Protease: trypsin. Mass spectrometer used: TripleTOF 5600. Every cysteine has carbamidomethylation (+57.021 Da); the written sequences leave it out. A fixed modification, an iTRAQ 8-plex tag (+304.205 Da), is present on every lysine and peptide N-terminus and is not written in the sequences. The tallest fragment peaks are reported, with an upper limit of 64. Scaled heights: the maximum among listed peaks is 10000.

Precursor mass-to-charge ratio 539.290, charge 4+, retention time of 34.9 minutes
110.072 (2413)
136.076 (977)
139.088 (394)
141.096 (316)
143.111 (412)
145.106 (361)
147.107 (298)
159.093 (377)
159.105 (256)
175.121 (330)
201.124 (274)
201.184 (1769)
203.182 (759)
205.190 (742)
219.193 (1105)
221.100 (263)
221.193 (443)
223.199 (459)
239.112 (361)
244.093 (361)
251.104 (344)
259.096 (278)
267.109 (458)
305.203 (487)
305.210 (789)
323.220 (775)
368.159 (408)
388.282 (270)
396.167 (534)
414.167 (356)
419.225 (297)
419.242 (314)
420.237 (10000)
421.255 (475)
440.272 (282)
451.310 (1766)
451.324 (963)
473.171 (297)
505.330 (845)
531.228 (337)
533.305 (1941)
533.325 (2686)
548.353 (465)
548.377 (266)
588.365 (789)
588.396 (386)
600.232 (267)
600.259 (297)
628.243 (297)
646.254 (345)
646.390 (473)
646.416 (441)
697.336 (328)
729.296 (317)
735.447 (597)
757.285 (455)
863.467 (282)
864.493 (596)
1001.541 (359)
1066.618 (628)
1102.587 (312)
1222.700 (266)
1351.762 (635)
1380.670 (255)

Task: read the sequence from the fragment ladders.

Precursor neutral mass is 2153.131 Da (m/z 539.290, charge state 4+).

From the C-terminus, the y series, with water plus one proton (19.018) as its origin:
y1 451.324: +432.306 = K(+304.21)
y3 735.447: +284.123 = a gap, perhaps F + H
y4 864.493: +129.046 = E
y5 1001.541: +137.048 = H
y6 1102.587: +101.046 = T
y8 1380.670: +278.083 = a gap, perhaps D + Y, or M + M(+15.99)
How far from the last y ion to MH+? 773.47 = a gap that this step does not resolve

From a start of one proton (1.007), the b ions read from the N-terminal end:
b1 420.237: +419.230 = D with the terminal +304.21
b2 533.325: +113.088 = L/I
b3 646.416: +113.091 = L/I

From b 646.416, y 1380.670 and the neutral mass: 128.06 = Q

Sequence with mass gaps: DLLQ<gap 278.083>THE<gap 284.123>K. Each L may be isoleucine.

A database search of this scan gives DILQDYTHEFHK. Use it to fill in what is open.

- DY: calculated 278.090, observed 278.083
- FH: calculated 284.127, observed 284.123
The peptide's calculated mass is 2153.137 Da.

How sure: 0.99
Ion assignments: y1 at 451.32, y3 at 735.45, y4 at 864.49, y5 at 1001.54, y6 at 1102.59, y8 at 1380.67, b1 at 420.24, b2 at 533.33, b3 at 646.42, a2 at 505.33, int(TH) at 239.11, int(QD) at 244.09, int(HE) at 267.11, int(THE) at 368.16, immonium H at 110.07, immonium Y at 136.08